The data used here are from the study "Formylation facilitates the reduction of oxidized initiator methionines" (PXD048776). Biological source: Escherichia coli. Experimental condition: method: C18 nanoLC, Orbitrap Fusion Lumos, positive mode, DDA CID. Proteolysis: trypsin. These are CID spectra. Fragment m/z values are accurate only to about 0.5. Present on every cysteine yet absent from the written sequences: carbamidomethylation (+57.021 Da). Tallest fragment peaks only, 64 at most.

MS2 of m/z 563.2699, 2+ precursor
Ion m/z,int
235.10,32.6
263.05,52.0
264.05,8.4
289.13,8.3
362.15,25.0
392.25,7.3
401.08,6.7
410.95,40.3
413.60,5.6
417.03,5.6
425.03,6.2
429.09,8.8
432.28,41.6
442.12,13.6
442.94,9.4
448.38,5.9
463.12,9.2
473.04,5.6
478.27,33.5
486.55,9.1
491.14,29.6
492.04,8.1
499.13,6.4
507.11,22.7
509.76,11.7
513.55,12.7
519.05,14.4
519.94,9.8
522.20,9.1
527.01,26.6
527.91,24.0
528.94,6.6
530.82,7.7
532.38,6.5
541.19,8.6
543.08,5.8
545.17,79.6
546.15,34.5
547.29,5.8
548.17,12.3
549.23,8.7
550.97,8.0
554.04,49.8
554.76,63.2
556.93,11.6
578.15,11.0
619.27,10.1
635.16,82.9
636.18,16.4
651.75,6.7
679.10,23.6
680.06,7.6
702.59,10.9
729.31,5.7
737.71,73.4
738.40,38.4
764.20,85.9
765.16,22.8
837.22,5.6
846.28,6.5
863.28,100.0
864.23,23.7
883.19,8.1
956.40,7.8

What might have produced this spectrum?
VYVEGAW(diox)NR (confidence 0.90)

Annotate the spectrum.
y2 289.13, y3 507.11, y4 578.15, y5 635.16, y6 764.20, y7 863.28, y7++ 432.28, y8++ 513.55, b2 263.05, b3 362.15, b4 491.14, b5 548.17, b6 619.27, b7 837.22, y7-NH3 846.28, b4-H2O 473.04, a2 235.10, a4 463.12, p-H2O++ 554.04, b4 M+1 492.04, y5 M+1 636.18, y6 M+1 765.16, y7 M+1 864.23